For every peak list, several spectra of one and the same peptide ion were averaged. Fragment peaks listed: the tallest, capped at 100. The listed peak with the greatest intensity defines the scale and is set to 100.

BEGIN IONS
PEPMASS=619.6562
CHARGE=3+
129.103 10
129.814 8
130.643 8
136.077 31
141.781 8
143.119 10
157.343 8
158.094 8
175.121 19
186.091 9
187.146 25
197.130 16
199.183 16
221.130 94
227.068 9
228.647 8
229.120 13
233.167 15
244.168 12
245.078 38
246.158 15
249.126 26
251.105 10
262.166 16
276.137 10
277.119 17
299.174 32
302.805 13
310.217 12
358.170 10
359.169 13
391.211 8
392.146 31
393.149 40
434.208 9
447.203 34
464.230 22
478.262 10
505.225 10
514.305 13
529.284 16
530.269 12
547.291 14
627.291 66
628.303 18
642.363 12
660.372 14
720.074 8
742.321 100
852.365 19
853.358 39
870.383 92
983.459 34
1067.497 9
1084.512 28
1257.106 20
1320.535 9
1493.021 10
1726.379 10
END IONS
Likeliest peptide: TFQGLILTLQDYW[+31.9898]AR
ID confidence: 99%
Elemental formula: C86H129N21O25; Monoisotopic mass: 1855.9468 Da; Intensity explained: 63%; Organism: Escherichia coli
Fragment matches:
136.077: imm. Y
158.094: y1-NH3
175.121: y1
186.091: internal QG
221.130: a2
246.158: y2
249.126: b2
276.137: internal FQ
299.174: internal QGL
434.208: b4
447.203: y3-NH3
464.230: y3
529.284: b5-H2O
530.269: b5-NH3
547.291: b5
627.291: y4
628.303: y4 13C
642.363: b6-H2O
660.372: b6
742.321: y5
852.365: y6-H2O
853.358: y6-NH3
870.383: y6
983.459: y7
1067.497: y8-NH3
1084.512: y8

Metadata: Sampled organism(s): Escherichia coli. Fragmented using HCD.